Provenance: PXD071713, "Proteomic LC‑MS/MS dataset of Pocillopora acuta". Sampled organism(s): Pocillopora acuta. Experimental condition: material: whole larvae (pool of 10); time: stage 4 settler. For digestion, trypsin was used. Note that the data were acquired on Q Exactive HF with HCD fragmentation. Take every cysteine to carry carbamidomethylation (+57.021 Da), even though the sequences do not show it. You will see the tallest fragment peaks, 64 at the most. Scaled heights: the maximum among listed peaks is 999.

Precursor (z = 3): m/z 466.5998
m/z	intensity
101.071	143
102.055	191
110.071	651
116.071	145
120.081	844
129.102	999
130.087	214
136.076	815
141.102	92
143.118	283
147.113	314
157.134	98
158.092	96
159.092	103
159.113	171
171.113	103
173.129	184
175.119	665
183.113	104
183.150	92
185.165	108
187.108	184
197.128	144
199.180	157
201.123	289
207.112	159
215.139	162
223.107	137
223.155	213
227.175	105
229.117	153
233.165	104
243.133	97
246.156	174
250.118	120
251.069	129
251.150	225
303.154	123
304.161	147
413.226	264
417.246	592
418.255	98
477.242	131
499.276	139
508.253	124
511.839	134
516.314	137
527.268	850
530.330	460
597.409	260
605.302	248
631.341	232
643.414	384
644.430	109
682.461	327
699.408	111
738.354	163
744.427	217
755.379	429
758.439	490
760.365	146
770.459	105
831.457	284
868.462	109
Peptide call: RAGQNLDLLLER
Confidence: 99%
Calculated monoisotopic mass: 1396.7787 Da; Explained intensity: 32%; Observed mass: 1396.778 Da
Assignments: 175.119 -> y(1); 304.161 -> y(2); 417.246 -> y(3); 530.330 -> y(4); 643.414 -> y(5); 758.439 -> y(6); 413.226 -> b(4); 527.268 -> b(5); 755.379 -> b(7); 868.462 -> b(8); 158.092 -> y(1)-NH3; 738.354 -> b(7)-NH3; 499.276 -> a(5); 101.071 -> immonium Q; 102.055 -> immonium E